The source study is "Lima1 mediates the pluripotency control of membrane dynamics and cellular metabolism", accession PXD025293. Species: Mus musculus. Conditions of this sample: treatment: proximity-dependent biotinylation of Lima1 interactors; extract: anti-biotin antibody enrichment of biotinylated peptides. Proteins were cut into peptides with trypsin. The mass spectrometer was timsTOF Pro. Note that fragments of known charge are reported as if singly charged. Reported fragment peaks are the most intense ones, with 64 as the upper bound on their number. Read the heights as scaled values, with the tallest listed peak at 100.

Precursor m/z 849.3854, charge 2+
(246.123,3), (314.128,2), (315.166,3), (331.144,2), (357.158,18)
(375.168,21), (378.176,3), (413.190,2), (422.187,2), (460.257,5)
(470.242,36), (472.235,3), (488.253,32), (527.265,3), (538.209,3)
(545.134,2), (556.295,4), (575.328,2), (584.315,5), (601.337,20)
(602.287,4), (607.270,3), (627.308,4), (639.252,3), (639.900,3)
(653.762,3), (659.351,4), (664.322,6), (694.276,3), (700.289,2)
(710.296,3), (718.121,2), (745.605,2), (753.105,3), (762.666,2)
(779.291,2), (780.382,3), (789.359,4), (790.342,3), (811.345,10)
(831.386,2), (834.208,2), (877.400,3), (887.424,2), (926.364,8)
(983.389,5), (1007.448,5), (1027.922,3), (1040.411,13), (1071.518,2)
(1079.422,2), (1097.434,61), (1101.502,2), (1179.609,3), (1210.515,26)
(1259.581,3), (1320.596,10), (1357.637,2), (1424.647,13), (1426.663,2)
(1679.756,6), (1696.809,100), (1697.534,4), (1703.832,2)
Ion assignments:
246.123  a2
357.158  b3-H2O
375.168  b3
378.176  y3
460.257  a4
470.242  b4-H2O
488.253  b4
538.209  y4
601.337  b5
639.252  y5
710.296  y6
811.345  y7
887.424  b9
926.364  y8
983.389  y9
1040.411  y10
1079.422  y11-H2O
1097.434  y11
1210.515  y12
1320.596  b13
1424.647  y14
What it could be: {"C[Carbamidomethyl]ITIIGGGDTATC[Carbamidomethyl]C[Carbamidomethyl]AK": "secure"}
PTMs: carbamidomethylation on C1, carbamidomethylation on C13 and carbamidomethylation on C14 | Formula: C67H116N20O25S3 | Calculated mass: 1696.7583 Da | Precursor mass error: -1.2 ppm | Matched intensity: 57% | Cleavages seen: 12 of 15 | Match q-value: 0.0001 | Protein match: Phosphoglycerate kinase 1 (Pgk1, P09411) | Location: 367-382 | Taxon: Mus musculus | Precursor neutral mass: 1696.756 Da